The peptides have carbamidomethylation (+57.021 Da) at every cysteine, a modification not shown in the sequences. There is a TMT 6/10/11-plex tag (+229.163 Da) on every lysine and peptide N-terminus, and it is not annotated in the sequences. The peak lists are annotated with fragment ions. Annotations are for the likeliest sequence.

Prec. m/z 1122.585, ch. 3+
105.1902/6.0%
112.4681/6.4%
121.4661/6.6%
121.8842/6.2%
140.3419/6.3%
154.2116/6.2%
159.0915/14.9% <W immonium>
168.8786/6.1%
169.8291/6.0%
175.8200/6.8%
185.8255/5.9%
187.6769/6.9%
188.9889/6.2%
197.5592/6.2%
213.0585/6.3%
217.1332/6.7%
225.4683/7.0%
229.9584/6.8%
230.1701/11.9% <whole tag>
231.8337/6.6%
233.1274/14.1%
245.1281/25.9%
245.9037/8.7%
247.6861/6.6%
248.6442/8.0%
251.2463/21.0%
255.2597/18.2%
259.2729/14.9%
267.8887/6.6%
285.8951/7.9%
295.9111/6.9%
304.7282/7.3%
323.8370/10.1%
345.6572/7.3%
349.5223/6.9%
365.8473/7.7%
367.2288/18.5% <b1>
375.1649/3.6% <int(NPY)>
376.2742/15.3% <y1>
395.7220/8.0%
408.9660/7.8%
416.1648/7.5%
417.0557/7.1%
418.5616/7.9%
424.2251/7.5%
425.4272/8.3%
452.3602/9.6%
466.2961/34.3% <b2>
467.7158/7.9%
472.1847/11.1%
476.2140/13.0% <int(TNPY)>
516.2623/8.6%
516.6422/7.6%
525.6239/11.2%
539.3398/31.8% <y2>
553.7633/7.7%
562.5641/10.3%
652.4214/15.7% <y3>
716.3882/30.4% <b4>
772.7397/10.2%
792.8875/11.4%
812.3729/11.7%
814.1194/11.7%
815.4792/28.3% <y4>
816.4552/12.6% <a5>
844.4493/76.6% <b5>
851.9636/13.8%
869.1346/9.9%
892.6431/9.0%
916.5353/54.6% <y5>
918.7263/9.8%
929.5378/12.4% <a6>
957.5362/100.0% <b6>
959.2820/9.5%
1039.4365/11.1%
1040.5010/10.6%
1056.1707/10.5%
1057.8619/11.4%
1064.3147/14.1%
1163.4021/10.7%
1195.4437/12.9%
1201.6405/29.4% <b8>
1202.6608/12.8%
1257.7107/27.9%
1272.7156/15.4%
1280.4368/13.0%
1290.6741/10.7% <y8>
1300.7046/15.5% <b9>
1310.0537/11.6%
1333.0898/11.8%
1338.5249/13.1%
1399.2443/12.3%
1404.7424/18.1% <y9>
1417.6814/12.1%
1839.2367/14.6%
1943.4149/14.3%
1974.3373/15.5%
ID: HVYSQLPFVWTNPYNTCITYIYK
Estimated confidence: 0.99
Other possibilities: none
Mods: only the fixed ones
Residues whose order the peaks leave open: Y3-S4, P7-F8, W10-Y14, T16-I18

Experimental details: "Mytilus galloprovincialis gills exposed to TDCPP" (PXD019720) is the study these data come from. The origin of the sample is Mytilus galloprovincialis. Conditions of this sample: run type: fraction series; material: gills; mixed conditions: control, solvent control (acetone) and TDCPP 10 µg/L at 7 and 28 days; extract: high pH reversed-phase peptide fraction; fraction: fraction 8. Digestion enzyme: trypsin. The instrument in this experiment was LTQ Orbitrap Elite.